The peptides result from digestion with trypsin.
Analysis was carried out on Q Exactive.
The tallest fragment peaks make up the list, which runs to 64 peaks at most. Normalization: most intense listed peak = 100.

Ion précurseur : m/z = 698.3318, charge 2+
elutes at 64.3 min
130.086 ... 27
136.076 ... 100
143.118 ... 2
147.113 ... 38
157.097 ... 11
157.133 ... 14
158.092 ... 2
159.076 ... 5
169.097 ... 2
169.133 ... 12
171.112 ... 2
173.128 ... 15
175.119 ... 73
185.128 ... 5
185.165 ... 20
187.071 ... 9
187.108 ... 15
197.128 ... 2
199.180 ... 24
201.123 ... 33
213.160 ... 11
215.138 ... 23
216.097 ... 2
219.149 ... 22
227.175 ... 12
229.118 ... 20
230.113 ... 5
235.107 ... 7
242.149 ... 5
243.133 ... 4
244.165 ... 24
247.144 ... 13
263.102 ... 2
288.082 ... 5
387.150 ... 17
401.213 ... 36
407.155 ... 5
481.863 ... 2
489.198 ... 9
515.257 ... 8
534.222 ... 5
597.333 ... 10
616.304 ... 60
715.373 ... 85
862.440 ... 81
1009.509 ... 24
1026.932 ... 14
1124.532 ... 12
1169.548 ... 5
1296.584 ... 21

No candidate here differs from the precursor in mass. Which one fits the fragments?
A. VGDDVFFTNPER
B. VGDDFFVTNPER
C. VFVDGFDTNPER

Best fit: B
Per candidate, the matched b and y ions number 9 for A, 12 for B and 6 for C.

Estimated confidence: 0.99
Ion assignments: 715.373 [y6], 862.440 [y7], 175.119 [y1], 616.304 [y5], 401.213 [y3], 201.123 [int VT], 1009.509 [y8], 219.149 [int FV-CO], 1296.584 [y11], 387.150 [b4], 173.128 [int VT-CO], 247.144 [int FV], 1124.532 [y9], 157.097 [b2], 515.257 [y4], 235.107 [int DF-CO], 288.082 [int GDD], 534.222 [b5], 216.097 [int TN], 263.102 [int DF], 158.092 [y1-NH3]